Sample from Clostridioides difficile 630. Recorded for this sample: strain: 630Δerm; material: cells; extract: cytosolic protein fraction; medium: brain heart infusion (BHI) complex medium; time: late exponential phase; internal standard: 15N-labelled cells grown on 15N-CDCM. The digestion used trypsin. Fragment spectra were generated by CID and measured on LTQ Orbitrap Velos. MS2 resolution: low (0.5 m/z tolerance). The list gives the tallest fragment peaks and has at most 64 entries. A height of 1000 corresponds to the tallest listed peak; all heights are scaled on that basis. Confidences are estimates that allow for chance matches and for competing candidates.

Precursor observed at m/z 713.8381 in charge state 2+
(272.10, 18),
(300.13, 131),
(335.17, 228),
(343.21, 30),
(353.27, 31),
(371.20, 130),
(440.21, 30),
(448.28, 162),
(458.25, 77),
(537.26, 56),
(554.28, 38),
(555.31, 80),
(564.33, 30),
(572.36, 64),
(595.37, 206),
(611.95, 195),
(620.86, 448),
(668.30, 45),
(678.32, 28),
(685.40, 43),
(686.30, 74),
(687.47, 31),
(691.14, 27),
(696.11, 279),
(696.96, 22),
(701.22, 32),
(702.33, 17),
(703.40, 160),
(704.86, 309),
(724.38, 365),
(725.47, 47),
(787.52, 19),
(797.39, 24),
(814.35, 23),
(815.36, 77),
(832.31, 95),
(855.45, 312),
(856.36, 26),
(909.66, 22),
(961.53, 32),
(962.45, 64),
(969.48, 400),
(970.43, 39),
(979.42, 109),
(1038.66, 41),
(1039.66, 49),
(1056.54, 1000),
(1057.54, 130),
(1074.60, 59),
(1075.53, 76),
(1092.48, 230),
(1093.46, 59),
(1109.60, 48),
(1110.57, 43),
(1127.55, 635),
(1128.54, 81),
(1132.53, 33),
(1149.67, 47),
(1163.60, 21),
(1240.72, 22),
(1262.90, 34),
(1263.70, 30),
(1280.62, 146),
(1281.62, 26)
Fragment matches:
mz,ion
335.17,y3 +GMK
448.28,y4 +L
595.37,y5 +F
724.38,y6 +E
855.45,y7 +M
969.48,y8 +N
1056.54,y9 +S
1127.55,y10 +A
564.33,y10++
1240.72,y11 +I
620.86,y11++
678.32,y12++ +D
300.13,b3 +ADI
371.20,b4 +A
458.25,b5 +S
572.36,b6 +N
703.40,b7 +M
832.31,b8 +E
979.42,b9 +F
1092.48,b10 +L
1149.67,b11 +G
1280.62,b12 +M
1109.60,y10-H2O
611.95,y11-H2O++
353.27,b4-H2O
440.21,b5-H2O
554.28,b6-H2O
555.31,b6-NH3
685.40,b7-H2O
686.30,b7-NH3
814.35,b8-H2O
815.36,b8-NH3
961.53,b9-H2O
962.45,b9-NH3
1074.60,b10-H2O
1075.53,b10-NH3
1132.53,b11-NH3
272.10,a3
343.21,a4
704.86,p-H2O++
687.47,b7-NH3 isotope
725.47,y6 isotope
856.36,y7 isotope
970.43,y8 isotope
1057.54,y9 isotope
1093.46,b10 isotope
1128.54,y10 isotope
1281.62,b12 isotope
Best candidate: ADIASNMEFLGMK
Match confidence: 99%
Close rivals: nothing close
Chemical formula: C61H99N15O20S2
Matched intensity: 90%
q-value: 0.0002
Precursor neutral mass: 1425.662 Da